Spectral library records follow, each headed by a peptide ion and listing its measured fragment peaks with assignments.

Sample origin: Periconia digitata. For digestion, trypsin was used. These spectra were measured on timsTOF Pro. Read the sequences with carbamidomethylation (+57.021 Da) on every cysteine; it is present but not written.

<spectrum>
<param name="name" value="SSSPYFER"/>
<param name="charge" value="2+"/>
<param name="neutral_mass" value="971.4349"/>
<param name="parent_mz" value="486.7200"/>
<mz_values>233.11 330.14 365.19 377.67 390.68 391.18 408.15 428.26 434.19 451.23 503.30 519.25 537.23 580.28 591.32 597.27 598.26 614.29 624.28 632.33 644.36 658.34 674.36 693.36 709.34 711.18 711.34 713.35 721.36 729.39 738.39 755.38 758.40 759.29 760.42 780.36 798.37 800.37 808.39 828.44 838.41 856.43 858.38 867.40 885.41</mz_values>
<intensity_values>2 1 5 1 3 7 1 1 3 15 1 2 3 2 2 2 3 35 4 2 2 1 1 4 3 1 100 4 2 14 1 2 2 1 3 1 43 2 6 1 2 3 1 1 5</intensity_values>
<assignment>"" "" "" "" "y6-H2O²⁺" "" "" "" "" "y3" "" "" "internal PYFE" "" "" "y4-NH3" "" "y4" "" "" "" "" "" "" "" "" "y5" "" "" "" "" "" "" "" "" "y6-H2O" "y6" "" "" "" "" "" "" "y7-H2O" "y7"</assignment>
</spectrum>
Conf.: very strong

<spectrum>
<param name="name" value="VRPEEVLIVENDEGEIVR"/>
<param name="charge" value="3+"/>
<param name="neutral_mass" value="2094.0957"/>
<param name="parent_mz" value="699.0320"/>
<mz_values>274.18 356.20 359.12 376.18 431.24 518.31 518.81 523.24 526.29 556.30 563.27 573.33 580.29 583.33 594.19 601.91 611.30 612.32 636.81 637.32 650.66 668.60 680.39 681.18 683.28 684.38 688.36 693.04 693.36 702.37 703.21 710.38 762.39 817.40 823.46 855.42 884.84 902.93 908.54 913.43 931.44 934.82 936.55 983.99 1007.62 1035.62 1043.46 1045.47 1060.48 1063.48 1070.47 1072.45 1140.40 1142.53 1149.65 1159.55 1164.67 1255.65 1273.65 1386.71 1395.72 1820.70 1821.92 2095.99</mz_values>
<intensity_values>4 4 2 2 2 11 14 2 2 2 4 12 3 4 2 2 3 7 2 4 2 2 2 3 2 5 2 2 11 20 2 20 3 13 100 2 2 3 3 3 47 2 85 2 4 16 4 3 30 4 2 3 2 13 4 22 16 2 3 4 3 2 3 34</intensity_values>
<assignment>"y2" "" "internal END" "" "" "b9²⁺" "" "" "" "y5-NH3" "" "y5" "y10²⁺" "" "" "" "b5" "" "y11²⁺" "" "" "" "" "" "" "y6-H2O" "b12-H2O²⁺" "precursor-H2O³⁺" "y12²⁺" "y6" "" "b6" "" "y7" "b7" "" "" "b16-NH3²⁺" "" "y8-H2O" "y8" "" "b8" "" "a9" "b9" "y9-NH3" "" "y9" "" "" "" "" "y10-NH3" "" "y10" "b10" "" "" "" "" "" "b16" ""</assignment>
</spectrum>
Conf.: very strong

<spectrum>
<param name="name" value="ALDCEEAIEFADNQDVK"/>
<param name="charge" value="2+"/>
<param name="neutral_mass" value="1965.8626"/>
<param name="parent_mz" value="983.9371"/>
<mz_values>361.19 460.18 589.23 603.30 676.21 690.27 718.30 761.32 789.34 836.41 882.84 885.37 891.87 892.77 893.37 902.39 919.35 924.33 936.44 940.44 1014.42 1031.44 1034.42 1065.48 1160.47 1178.55 1249.59 1250.61 1378.64 1667.71 1669.69 1948.84 1966.86</mz_values>
<intensity_values>2 1 4 4 1 2 17 1 29 1 1 1 2 1 2 16 3 1 13 1 1 6 1 27 2 10 4 2 1 5 1 10 100</intensity_values>
<assignment>"" "b4" "b5" "y5" "" "" "" "" "" "" "" "" "y15²⁺" "" "" "b8" "" "" "y8" "" "" "b9" "" "y9" "b10-H2O" "y10" "y11" "" "y12" "y14" "" "" "precursor"</assignment>
</spectrum>
Conf.: very strong